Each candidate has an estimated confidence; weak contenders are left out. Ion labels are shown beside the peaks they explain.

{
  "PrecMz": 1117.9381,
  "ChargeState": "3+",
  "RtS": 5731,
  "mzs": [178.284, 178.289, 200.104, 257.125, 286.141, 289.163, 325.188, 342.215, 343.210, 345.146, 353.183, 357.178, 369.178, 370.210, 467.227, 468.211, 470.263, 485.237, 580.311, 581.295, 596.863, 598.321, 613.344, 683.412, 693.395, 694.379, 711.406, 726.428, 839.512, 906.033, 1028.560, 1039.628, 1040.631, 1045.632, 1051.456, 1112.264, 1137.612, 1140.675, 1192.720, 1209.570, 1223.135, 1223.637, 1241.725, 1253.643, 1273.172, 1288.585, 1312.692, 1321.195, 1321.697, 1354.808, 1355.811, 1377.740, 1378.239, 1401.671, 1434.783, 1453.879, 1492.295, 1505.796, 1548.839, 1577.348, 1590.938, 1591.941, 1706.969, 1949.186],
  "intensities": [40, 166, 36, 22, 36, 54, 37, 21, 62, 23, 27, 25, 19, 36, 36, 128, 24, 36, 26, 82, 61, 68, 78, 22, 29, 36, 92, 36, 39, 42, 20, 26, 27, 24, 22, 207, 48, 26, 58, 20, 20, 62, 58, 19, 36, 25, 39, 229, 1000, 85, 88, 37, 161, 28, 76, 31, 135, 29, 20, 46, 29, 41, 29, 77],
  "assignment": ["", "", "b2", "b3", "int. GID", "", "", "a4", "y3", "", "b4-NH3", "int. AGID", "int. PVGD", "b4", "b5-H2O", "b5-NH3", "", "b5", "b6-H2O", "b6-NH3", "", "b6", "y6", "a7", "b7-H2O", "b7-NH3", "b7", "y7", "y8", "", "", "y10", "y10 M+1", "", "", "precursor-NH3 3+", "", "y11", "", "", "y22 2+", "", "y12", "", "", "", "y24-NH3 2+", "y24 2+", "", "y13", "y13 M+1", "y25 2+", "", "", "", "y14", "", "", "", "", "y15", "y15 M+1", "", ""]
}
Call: QAGIDLLPVGDFAWYDHVLTTSLLLGNVPAR
Match probability: 99%
Not ruled out: nothing close
Formula: C155H239N39O44; Theoretical neutral mass: 3350.7663 Da; Explained intensity: 45%; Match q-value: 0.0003; Source protein: 5-methyltetrahydropteroyltriglutamate--homocysteine methyltransferase (metE, Q8X8L5); Position in protein: 53-83; Taxon: Escherichia coli; Measured neutral mass: 3350.792 Da

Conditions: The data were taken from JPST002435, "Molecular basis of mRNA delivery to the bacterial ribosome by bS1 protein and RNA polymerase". Sampled organism(s): Escherichia coli. Whole-cell cross-linking of E. coli, RpoB pull-down, digestion, peptide size-exclusion chromatography fractionation; LC-MS/MS on Orbitrap Fusion Lumos. enzyme=trypsin. Fragmentation was carried out by HCD, with Orbitrap Fusion Lumos as the instrument.